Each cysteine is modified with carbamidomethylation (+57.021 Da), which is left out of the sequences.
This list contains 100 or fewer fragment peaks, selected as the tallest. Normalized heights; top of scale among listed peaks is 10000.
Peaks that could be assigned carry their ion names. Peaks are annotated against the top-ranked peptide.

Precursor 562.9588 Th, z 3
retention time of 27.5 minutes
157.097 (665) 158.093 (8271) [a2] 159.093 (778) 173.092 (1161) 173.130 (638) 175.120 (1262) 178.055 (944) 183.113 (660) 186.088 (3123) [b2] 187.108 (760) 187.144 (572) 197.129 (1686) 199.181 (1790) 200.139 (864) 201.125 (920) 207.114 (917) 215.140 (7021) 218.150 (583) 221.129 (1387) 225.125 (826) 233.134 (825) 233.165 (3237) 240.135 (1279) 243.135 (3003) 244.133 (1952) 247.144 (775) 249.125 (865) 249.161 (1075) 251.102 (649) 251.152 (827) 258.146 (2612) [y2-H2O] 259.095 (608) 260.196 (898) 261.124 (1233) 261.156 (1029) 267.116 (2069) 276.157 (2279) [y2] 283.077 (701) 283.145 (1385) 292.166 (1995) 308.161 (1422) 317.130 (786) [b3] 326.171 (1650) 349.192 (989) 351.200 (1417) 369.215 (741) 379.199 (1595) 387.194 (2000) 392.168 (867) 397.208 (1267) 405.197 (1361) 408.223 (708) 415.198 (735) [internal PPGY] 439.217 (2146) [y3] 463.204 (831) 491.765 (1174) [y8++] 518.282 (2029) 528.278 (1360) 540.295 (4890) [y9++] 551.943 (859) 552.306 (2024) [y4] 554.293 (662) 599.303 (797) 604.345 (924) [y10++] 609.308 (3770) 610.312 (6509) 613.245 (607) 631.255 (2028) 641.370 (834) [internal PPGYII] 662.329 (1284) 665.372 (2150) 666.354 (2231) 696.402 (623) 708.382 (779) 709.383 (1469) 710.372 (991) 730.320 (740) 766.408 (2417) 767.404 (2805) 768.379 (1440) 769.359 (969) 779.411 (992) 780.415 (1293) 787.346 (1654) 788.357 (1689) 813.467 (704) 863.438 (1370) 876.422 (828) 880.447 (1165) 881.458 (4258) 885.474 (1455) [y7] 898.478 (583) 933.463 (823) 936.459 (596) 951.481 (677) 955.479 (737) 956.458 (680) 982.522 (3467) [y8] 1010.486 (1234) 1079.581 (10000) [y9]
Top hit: NAMYKPPGYIIYEK [99%]
Mods: none
Molecular formula: C80H119N17O21S
Theoretical neutral mass: 1685.8487 Da
Error: +3.5 ppm
Intensity explained: 27%
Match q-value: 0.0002
Observed mass: 1685.855 Da
Order taken from the database: N1-A2, G8-I10, E13-K14
Likely interfering peptide: ELTAVPYMAK (2+, m/z 561.80): y2 218.150, b2 243.135, y3 349.192, y5 609.308, y6 708.382, y7 779.411

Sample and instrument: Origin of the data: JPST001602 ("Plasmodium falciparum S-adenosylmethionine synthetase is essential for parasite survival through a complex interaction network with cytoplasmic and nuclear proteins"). The sample: organism: Plasmodium falciparum; strain: NF54; extract: streptavidin pull-down of biotinylated proteins; method: nanoLC-MS/MS Orbitrap Exploris 480 DDA positive mode. The proteins had been digested by trypsin. The spectra were recorded with HCD fragmentation.